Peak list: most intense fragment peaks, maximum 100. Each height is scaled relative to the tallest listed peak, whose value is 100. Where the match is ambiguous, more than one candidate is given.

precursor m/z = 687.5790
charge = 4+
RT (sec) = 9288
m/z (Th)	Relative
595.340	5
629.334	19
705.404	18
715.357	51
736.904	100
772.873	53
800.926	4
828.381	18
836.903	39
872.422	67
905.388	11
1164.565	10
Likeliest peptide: QSDLDAFGAVAQDGDQAGADRLVSQGR (0.60)
Peak assignments: 629.334 is y12(2+) | 715.357 is y14(2+) | 772.873 is y15(2+) | 828.381 is y16-17(2+) | 836.903 is y16(2+) | 872.422 is y17(2+) | 905.388 is b9

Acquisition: Organism(s): Pseudomonas putida KT2440. Recorded for this sample: strain: PaW85 (KT2440 isogenic); material: whole cells; genotype: truA deletion; medium: M9 glucose + casamino acids; time: mid-log phase. The proteins had been digested by trypsin. Analysis was carried out on LTQ Orbitrap XL.